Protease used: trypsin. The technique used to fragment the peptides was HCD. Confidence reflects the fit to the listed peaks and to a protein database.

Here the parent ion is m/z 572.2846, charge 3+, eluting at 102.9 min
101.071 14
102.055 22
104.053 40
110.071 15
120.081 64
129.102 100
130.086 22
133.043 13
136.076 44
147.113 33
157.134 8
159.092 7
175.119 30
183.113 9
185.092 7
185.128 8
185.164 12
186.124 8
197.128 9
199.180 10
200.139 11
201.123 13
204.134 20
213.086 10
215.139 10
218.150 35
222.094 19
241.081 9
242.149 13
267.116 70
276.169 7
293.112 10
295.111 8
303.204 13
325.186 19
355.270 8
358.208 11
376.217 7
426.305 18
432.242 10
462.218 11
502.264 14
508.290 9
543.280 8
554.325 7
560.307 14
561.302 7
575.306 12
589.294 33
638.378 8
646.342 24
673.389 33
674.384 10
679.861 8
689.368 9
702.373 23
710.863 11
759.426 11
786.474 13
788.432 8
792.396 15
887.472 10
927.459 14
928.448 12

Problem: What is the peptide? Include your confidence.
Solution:
1) MYEEFKQLALEDAK (99%)

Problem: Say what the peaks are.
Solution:
mz,ion
147.113,y1
218.150,y2
462.218,y4
575.306,y5
646.342,y6
759.426,y7
887.472,y8
508.290,y9++
710.863,y12++
792.396,y13++
295.111,b2
129.102,y1-H2O
130.086,y1-NH3
200.139,y2-H2O
201.123,y2-NH3
267.116,a2
101.071,imm(Q)
102.055,imm(E)
104.053,imm(M)
120.081,imm(F)
136.076,imm(Y)

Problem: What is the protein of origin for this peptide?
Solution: La-related protein 1 (LARP1, Q6PKG0), residues 931 to 944.

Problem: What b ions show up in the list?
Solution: b2.

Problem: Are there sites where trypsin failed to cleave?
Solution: Yes, 1; the enzyme did not cut after K6.

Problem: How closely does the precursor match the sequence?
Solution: Compared with the calculated m/z (572.2834), the error amounts to +2.1 ppm.